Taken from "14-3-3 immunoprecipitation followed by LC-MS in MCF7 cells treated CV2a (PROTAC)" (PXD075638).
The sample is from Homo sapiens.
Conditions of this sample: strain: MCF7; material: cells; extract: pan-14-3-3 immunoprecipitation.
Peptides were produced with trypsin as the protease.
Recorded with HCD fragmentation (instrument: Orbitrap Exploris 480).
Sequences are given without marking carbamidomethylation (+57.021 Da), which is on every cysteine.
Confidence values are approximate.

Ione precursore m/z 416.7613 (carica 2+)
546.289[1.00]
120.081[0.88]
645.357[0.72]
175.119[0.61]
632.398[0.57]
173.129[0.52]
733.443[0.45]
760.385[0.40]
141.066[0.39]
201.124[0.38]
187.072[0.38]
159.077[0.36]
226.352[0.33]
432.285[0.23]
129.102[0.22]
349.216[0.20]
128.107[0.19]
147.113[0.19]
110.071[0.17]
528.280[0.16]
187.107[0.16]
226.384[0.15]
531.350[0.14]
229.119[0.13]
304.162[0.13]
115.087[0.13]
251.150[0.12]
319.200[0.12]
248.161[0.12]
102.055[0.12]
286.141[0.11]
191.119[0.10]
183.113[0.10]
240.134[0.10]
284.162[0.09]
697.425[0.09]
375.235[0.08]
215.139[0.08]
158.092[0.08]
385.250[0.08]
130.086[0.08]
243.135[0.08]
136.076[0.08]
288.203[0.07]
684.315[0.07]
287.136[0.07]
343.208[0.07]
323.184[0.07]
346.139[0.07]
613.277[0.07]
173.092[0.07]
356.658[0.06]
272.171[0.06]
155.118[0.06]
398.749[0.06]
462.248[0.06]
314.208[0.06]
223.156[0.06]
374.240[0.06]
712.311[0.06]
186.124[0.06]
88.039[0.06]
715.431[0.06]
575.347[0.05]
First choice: VTTVLATK
Confidence in the match: confident
Lower-ranked matches: none found
Mods: none; Formula: C37H69N9O12; Calculated mass: 831.5066 Da; Intensity explained: 27%; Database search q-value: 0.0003; Protein: Intermembrane lipid transfer protein VPS13D (VPS13D, Q5THJ4); Protein positions: 1325-1332; Precursor neutral mass: 831.508 Da; Residues the ladder does not order: none
Fragment ions:
m/z 147.113: y1
m/z 248.161: y2
m/z 319.200: y3
m/z 432.285: y4
m/z 531.350: y5
m/z 632.398: y6
m/z 733.443: y7
m/z 201.124: b2
m/z 129.102: y1-H2O
m/z 130.086: y1-NH3
m/z 715.431: y7-H2O
m/z 183.113: b2-H2O
m/z 284.162: b3-H2O
m/z 173.129: a2
m/z 314.208: TVL internal